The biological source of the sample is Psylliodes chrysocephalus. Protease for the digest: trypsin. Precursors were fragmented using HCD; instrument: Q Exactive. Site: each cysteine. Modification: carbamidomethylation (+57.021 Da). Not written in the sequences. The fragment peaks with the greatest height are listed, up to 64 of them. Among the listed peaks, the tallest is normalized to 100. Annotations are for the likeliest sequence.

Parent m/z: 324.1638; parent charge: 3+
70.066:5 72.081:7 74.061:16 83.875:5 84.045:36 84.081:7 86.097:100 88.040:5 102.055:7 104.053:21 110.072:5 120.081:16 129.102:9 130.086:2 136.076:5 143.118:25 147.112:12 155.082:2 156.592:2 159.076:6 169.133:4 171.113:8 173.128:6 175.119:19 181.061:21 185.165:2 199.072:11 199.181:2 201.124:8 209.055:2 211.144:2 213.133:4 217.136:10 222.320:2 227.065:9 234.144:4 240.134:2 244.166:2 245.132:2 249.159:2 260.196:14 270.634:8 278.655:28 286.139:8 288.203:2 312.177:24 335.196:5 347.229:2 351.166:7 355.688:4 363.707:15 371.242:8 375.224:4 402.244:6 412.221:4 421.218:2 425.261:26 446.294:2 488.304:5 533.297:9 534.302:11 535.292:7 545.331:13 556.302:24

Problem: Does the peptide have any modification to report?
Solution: No, none to report.

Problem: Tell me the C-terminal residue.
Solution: Arginine (R).

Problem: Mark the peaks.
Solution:
- imm L/I, 86.097
- imm E-H2O, 84.045
- y4 2+, 278.655
- y3, 425.261
- int. GL-CO, 143.118
- y4, 556.302
- y2, 312.177
- imm M, 104.053
- y1, 175.119
- y6 2+, 363.707
- int. LM-CO, 217.136
- b2-H2O, 227.065
- int. GL, 171.113
- int. DGL, 286.139
- a1, 102.055
- imm H, 110.072
- y5 2+, 335.196
- imm D, 88.040
- y3 2+, 213.133
- int. LM, 245.132
- y7 2+, 421.218
- y2 2+, 156.592

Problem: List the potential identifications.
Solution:
- EDGLMLHR [high, 99%]

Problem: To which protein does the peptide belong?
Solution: Carboxylic ester hydrolase (PSYICH_LOCUS13984, A0A9P0D9K3), residues 464 to 471; it is shared, with other genes numbering 1.

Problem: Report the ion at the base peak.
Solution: Ion imm L/I is the peak at m/z 86.097: the immonium ion of leucine or isoleucine.

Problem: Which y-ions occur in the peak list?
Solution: y1, y2, y3, y4, y5, y6 and y7.

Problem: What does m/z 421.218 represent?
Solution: Ion: y7 2+. m/z: 421.218. Corresponds to the last 7 residues (DGLMLHR), charge 2+.